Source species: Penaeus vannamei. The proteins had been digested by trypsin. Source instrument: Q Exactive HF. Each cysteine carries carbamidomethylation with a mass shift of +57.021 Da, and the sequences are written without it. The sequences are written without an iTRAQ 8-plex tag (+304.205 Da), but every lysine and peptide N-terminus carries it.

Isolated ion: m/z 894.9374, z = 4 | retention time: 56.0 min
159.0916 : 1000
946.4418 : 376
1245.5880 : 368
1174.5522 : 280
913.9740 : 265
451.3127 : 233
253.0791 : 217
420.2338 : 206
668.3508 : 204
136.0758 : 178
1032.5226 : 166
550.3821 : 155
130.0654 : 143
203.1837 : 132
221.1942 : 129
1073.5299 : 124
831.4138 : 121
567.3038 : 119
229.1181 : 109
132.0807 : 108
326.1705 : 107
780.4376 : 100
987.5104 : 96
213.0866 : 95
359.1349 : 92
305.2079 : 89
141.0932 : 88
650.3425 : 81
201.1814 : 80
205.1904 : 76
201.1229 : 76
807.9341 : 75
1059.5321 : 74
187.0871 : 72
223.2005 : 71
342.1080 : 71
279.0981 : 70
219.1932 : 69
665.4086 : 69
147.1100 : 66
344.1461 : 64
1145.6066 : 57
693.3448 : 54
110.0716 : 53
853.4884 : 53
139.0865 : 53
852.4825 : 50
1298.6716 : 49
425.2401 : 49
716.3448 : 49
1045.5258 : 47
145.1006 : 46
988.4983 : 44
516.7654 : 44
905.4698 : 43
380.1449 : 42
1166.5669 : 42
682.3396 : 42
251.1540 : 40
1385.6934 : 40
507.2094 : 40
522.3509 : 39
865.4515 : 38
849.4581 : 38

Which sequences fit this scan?
DFTYDLDAWGDFPDLVQELHN[Deamidated]DDVK - almost certain, 98%

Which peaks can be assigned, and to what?
451.3127 -> y1+, 550.3821 -> y2+, 665.4086 -> y3+, 780.4376 -> y4+, 1032.5226 -> y6+, 516.7654 -> y6++, 1145.6066 -> y7+, 807.9341 -> y11++, 865.4515 -> y12++, 913.9740 -> y13++, 987.5104 -> y14++, 1073.5299 -> y16++, 1166.5669 -> y17++, 420.2338 -> b1+, 567.3038 -> b2+, 668.3508 -> b3+, 831.4138 -> b4+, 946.4418 -> b5+, 1059.5321 -> b6+, 1174.5522 -> b7+, 1245.5880 -> b8+, 1385.6934 -> y9-NH3+, 693.3448 -> y9-NH3++, 905.4698 -> y13-NH3++, 650.3425 -> b3-H2O+, 201.1229 -> internal DL-CO, 213.0866 -> internal PD, 229.1181 -> internal DL, 279.0981 -> internal YD, 326.1705 -> internal PDL, 344.1461 -> internal DLD, 359.1349 -> internal WGD, 380.1449 -> internal TYD, 425.2401 -> internal PDLV, 507.2094 -> internal YDLD, 682.3396 -> internal PDLVQE, 110.0716 -> imm. H, 136.0758 -> imm. Y, 159.0916 -> imm. W

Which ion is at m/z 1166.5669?
Peak m/z 1166.5669 -> y17++: the last 17 residues (WGDFPDLVQELHNDDVK), charge 2+.

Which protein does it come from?
Alpha glucosidase (C7M84_014136, A0A423SUA5), residues 325 to 349.